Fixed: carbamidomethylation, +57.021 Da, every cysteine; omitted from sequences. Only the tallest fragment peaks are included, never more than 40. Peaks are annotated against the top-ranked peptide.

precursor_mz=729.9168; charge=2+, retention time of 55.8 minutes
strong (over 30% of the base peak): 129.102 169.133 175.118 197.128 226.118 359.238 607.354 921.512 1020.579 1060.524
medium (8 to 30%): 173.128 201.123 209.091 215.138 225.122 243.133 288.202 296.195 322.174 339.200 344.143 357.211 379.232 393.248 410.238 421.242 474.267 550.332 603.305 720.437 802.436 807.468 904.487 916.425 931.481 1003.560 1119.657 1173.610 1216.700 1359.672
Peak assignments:
* 175.118 = y1 +R
* 288.202 = y2 +L
* 550.332 = y4 +YV
* 607.354 = y5 +G
* 720.437 = y6 +I
* 807.468 = y7 +S
* 921.512 = y8 +N
* 1020.579 = y9 +V
* 1119.657 = y10 +V
* 1216.700 = y11 +P
* 243.133 = b2 +[Acetyl]-SL
* 904.487 = y8-NH3
* 1003.560 = y9-NH3
* 225.122 = b2-H2O
* 322.174 = b3-H2O
* 421.242 = b4-H2O
* 215.138 = a2
* 169.133 = int(PV-CO)
* 173.128 = int(SI-CO)
* 197.128 = int(PV)
* 201.123 = int(SI)
* 296.195 = int(PVV)
* 410.238 = int(PVVN)
Leading candidate: [Acetyl]-SLPVVNSIGYVLR
Confidence in the match: very high, 99%
Not ruled out: none
Modifications: acetylation on the N-terminus
Chemical formula: C67H111N17O19
Monoisotopic mass: 1457.8242 Da
Precursor mass error: -3.5 ppm
Protein: Sex comb on midleg-like protein 4 (SCML4, Q8N228)
Order not fixed by the main ion series: S1-L2, Y10-V11

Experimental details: Sample organism: Homo sapiens. Digestion was done with trypsin. The fragments were produced by HCD.